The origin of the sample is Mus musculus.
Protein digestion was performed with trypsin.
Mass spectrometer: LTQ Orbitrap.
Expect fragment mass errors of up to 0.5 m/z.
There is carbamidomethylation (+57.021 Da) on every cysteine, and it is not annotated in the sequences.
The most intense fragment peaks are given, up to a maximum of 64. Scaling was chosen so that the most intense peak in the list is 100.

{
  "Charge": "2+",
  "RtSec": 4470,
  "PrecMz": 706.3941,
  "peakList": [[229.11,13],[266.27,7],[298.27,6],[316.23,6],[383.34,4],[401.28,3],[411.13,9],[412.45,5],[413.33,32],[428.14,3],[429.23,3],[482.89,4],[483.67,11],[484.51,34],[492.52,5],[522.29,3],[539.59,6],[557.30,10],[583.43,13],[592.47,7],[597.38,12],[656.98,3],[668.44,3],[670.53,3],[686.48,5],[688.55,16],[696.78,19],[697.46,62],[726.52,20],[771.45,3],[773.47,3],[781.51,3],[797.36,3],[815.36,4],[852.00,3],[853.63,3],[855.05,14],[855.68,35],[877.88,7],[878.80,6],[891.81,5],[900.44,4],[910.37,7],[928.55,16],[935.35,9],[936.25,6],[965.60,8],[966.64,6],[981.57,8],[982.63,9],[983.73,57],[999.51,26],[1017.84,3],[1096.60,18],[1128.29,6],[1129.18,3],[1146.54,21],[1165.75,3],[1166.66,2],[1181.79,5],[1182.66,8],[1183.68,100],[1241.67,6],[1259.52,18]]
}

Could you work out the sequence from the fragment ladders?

Neutral precursor mass: 1410.774 Da, from m/z 706.3941 at charge 2+.

The y-ion series, read from the C-terminus, with a start of 19.018 (water plus a proton):
y2 266.27: +247.25 = possibly C(+57.02) + S (order not shown)
y3 413.33: +147.06 = F
y4 484.51: +71.18 = A
y5 597.38: +112.87 = L/I
y6 726.52: +129.14 = E
y7 855.68: +129.16 = E
y8 983.73: +128.05 = K/Q
y9 1096.60: +112.87 = L/I
y10 1183.68: +87.08 = S
Subtracting the last y ion from MH+: 228.10 = possibly D + L/I, or E + V, or M + P, or N + N (order not shown)

b ions, from the N-terminus, starting at a proton (1.007):
b2 229.11: +228.10 = possibly D + L/I, or E + V, or M + P, or N + N (order not shown)
b3 316.23: +87.12 = S
b4 429.23: +113.00 = L/I
b5 557.30: +128.07 = K/Q
b6 686.48: +129.18 = E
b7 815.36: +128.88 = E
b8 928.55: +113.19 = L/I
b9 999.51: +70.96 = A
b10 1146.54: +147.03 = F
b11 1259.52: +112.98 = L/I
Interval from the last b ion to the full peptide (MH+ less H2O): 134.25 = an unassigned stretch

Reading, N- to C-terminus: [228.10]SL(K/Q)EELAFL[134.25] (unresolved stretches are given as masses). Read L as L or I.

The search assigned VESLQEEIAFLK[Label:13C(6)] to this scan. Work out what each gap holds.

228.10: VE, 228.111 by calculation
134.25: K[Label:13C(6)], 134.115 by calculation
Calculated mass 1410.770 Da; observed 1410.774 Da.

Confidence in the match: 99%
Explained peaks: 229.11 b2, 266.27 y2, 298.27 b3-18, 316.23 b3, 401.28 a4, 411.13 b4-18, 413.33 y3, 429.23 b4, 484.51 y4, 557.30 b5, 583.43 y10-18^2+, 592.47 y10^2+, 597.38 y5, 656.98 y11^2+, 668.44 b6-18, 686.48 b6, 697.46 parent-18^2+, 726.52 y6, 797.36 b7-18, 815.36 b7, 855.68 y7, 900.44 a8, 910.37 b8-18, 928.55 b8, 965.60 y8-18, 966.64 y8-18 isotope, 981.57 b9-18, 983.73 y8, 999.51 b9, 1096.60 y9, 1146.54 b10, 1165.75 y10-18, 1183.68 y10, 1241.67 b11-18, 1259.52 b11